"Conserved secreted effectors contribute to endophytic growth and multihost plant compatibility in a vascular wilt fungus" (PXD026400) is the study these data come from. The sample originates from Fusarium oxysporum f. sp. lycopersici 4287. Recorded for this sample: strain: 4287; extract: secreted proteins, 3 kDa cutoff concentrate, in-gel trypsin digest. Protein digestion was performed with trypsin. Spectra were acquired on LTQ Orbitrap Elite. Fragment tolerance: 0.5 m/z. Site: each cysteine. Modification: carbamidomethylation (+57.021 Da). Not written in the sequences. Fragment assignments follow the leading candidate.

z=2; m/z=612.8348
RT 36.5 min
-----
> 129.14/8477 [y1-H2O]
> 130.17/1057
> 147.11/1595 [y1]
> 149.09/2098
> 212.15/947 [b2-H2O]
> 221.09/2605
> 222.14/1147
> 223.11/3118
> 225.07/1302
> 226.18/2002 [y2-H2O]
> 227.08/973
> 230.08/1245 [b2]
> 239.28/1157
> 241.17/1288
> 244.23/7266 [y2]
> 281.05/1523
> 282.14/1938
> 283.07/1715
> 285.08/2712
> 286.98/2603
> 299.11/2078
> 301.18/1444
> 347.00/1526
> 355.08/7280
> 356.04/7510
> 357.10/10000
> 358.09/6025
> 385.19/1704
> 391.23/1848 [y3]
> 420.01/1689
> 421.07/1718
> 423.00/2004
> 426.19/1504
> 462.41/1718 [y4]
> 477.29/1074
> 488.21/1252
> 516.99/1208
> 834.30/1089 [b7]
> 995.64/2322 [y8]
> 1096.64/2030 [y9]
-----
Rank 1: KTYEIQAFPK (99%)
Modifications: none
Molecular formula: C58H89N13O16
Precursor mass error: +0.0 ppm
Intensity explained: 29%
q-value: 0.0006
Protein match: chitinase (FOXG_10748, A0A0J9VHJ3)
Position in protein: 147-156
Organism: Fusarium oxysporum
Observed mass: 1223.655 Da